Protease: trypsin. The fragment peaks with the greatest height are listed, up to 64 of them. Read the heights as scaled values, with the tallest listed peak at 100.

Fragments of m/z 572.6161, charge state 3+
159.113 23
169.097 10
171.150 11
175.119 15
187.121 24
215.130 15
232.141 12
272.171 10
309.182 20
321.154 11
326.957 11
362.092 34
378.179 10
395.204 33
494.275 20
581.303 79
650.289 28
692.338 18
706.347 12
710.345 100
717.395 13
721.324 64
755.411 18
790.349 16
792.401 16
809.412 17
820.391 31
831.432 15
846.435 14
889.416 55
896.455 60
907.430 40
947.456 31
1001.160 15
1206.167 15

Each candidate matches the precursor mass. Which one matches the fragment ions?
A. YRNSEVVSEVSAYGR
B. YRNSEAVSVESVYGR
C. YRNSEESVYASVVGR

Choose B, YRNSEAVSVESVYGR. Counting the matched b and y ions gives 4 for A, 12 for B and 3 for C.

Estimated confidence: almost certain, 99%
Peak annotations: 710.345 y_6, 581.303 y_5, 721.324 b_6, 896.455 y_8, 889.416 b_8-H2O, 907.430 b_8, 395.204 y_3, 820.391 b_7, 650.289 b_5, 494.275 y_4, 692.338 y_6-H2O, 809.412 y_7, 792.401 y_7-NH3, 175.119 y_1, 232.141 y_2, 378.179 y_3-NH3